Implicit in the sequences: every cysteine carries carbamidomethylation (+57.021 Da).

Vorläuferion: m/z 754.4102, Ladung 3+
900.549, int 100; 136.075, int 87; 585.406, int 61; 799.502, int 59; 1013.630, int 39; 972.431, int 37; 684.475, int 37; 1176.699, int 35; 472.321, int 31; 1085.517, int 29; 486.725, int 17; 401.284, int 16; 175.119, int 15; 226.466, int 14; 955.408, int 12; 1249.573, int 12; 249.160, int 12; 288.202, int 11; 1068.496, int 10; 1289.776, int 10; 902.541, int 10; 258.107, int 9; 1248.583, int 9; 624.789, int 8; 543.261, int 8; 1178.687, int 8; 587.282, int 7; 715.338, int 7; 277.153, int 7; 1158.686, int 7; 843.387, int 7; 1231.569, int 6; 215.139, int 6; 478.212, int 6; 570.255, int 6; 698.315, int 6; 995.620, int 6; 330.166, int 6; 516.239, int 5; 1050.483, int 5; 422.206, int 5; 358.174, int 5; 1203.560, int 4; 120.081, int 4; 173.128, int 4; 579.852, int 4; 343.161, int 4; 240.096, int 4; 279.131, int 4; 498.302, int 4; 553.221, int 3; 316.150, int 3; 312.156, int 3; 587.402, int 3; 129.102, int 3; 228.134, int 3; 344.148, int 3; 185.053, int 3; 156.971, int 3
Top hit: LSSNNAQQELYLTDVIAILR (secure)
Calculated mass: 2260.2063 Da
Error: +1.1 ppm
Explained intensity: 83%
Stretches of unproven order: L1-N5
Fragment annotation: 175.12 [y1], 288.20 [y2], 401.28 [y3], 472.32 [y4], 585.41 [y5], 684.48 [y6], 799.50 [y7], 900.55 [y8], 1013.63 [y9], 1176.70 [y10], 1289.78 [y11], 516.24 [b5], 587.28 [b6], 715.34 [b7], 843.39 [b8], 972.43 [b9], 1085.52 [b10], 1248.58 [b11], 995.62 [y9-H2O], 1158.69 [y10-H2O], 579.85 [y10-H2O²⁺], 570.26 [b6-NH3], 698.32 [b7-NH3], 955.41 [b9-NH3], 1068.50 [b10-NH3], 1231.57 [b11-NH3], 173.13 [a2], 215.14 [LT internal], 240.10 [QE-H2O internal], 249.16 [LY-CO internal], 258.11 [QE internal], 277.15 [LY internal], 312.16 [LTD-H2O internal], 316.15 [TDV internal], 330.17 [LTD internal], 136.08 [imm(Y)]

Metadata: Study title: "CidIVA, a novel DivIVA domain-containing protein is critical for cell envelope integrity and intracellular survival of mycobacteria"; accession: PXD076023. Recorded for this sample: organism: Mycobacterium smegmatis; material: cell lysate immunoprecipitate; treatment: anti-FLAG pull-down; time: 12 h growth. Proteins were digested with trypsin. The measurements used orbitrap as the mass spectrometer and HCD for fragmentation.